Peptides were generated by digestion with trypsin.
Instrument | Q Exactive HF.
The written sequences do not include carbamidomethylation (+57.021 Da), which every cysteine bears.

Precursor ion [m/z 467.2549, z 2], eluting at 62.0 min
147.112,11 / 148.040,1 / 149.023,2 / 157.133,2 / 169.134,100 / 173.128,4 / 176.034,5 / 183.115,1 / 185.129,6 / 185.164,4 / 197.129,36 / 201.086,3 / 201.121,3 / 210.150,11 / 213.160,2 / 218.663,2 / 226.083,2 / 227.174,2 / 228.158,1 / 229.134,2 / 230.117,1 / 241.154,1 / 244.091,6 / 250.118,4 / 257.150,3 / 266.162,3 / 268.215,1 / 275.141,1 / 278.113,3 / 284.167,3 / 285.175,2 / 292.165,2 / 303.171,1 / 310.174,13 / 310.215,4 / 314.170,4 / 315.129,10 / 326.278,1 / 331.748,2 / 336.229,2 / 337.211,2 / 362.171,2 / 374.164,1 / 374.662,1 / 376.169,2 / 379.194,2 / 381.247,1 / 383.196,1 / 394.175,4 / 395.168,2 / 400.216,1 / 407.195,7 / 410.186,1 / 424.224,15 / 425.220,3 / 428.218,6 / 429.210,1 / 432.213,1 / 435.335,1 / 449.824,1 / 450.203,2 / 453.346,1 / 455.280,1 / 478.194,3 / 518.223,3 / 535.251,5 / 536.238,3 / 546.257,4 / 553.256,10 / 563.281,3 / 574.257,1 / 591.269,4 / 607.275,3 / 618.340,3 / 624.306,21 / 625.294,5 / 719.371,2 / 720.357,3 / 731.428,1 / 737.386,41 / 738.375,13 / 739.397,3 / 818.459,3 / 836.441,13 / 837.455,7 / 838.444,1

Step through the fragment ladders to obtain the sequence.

The precursor ion at m/z 467.2549 carries charge 2+, so its neutral mass is 932.495 Da.

y series, C-terminal residue first, counted from water plus a proton (19.018):
y1 147.112: +128.094 = K
y2 310.174: +163.062 = Y
y3 424.224: +114.050 = N
y4 553.256: +129.032 = E
y5 624.306: +71.050 = A
y6 737.386: +113.080 = L/I
y7 836.441: +99.055 = V
Interval from the last y ion to the full peptide (MH+): 97.06 = P

Here is the b series, read from the N-terminus and starting from a proton (1.007):
b2 197.129: +196.122 = a gap (could be P + V, in either order)
b3 310.215: +113.086 = L/I
b4 381.247: +71.032 = A

With a calculated mass of 932.497 Da, PVLAENYK is the matched peptide. The masses do not tell L from I, so that choice is not read from the ladders.

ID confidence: 99%
Fragment annotation: 147.112: y1; 310.174: y2; 424.224: y3; 553.256: y4; 624.306: y5; 737.386: y6; 836.441: y7; 197.129: b2; 310.215: b3; 381.247: b4; 292.165: y2-H2O; 407.195: y3-NH3; 535.251: y4-H2O; 536.238: y4-NH3; 607.275: y5-NH3; 719.371: y6-H2O; 720.357: y6-NH3; 169.134: a2; 157.133: int(LA-CO); 185.129: int(LA); 185.164: int(VL-CO); 201.086: int(AE); 213.160: int(VL); 226.083: int(EN-H2O); 244.091: int(EN); 250.118: int(NY-CO); 278.113: int(NY); 314.170: int(LAE); 315.129: int(AEN); 478.194: int(AENY)